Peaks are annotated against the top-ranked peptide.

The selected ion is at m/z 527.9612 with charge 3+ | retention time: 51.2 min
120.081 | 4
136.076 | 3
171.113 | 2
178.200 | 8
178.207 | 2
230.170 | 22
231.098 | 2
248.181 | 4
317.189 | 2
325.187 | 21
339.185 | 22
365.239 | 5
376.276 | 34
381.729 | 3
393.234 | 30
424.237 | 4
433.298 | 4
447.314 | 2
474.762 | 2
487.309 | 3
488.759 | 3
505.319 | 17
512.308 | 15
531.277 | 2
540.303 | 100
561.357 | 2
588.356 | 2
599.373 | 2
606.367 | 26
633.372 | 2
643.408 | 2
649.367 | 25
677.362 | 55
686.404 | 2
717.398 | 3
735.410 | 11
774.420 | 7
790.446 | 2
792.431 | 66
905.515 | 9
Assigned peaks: y(1) +K(+229.16) = 376.276 | y(2) +E = 505.319 | y(3) +T = 606.367 | y(4) +E = 735.410 | y(5) +G = 792.431 | y(6) +I = 905.515 | b(1) +(+229.16)-Y = 393.234 | b(2) +F = 540.303 | b(3) +H = 677.362 | b(3)++ = 339.185 | b(4) +I = 790.446 | b(5)++ +G = 424.237 | b(6)++ +E = 488.759 | y(2)-H2O = 487.309 | y(3)-H2O = 588.356 | y(4)-H2O = 717.398 | y(5)-H2O = 774.420 | a(1) = 365.239 | a(2) = 512.308 | a(3) = 649.367 | int(IG) = 171.113 | int(ET) = 231.098 | immonium F = 120.081 | immonium Y = 136.076 | whole tag = 230.170
Possible peptides:
1. (+229.16)-YFHIGETEK(+229.16) - 99%
Precursor error: +0.8 ppm; Explained intensity: 89%; Cleavages seen: 8 of 8; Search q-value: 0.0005; Measured neutral mass: 1580.862 Da; Cleavage: one end was not made by the enzyme; Residues the ladder does not order: none

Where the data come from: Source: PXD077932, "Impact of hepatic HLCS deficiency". The biological source of the sample is Mus musculus. Conditions of this sample: run type: fraction series; material: liver; genotype: Hlcs floxed; time: 24 h fasted; tmt mix: eGFP-injected control and iCre-injected Hlcs liver knockout; fraction: 6. Digestion: trypsin. MS2 spectra: HCD, acquired on Orbitrap Fusion Lumos.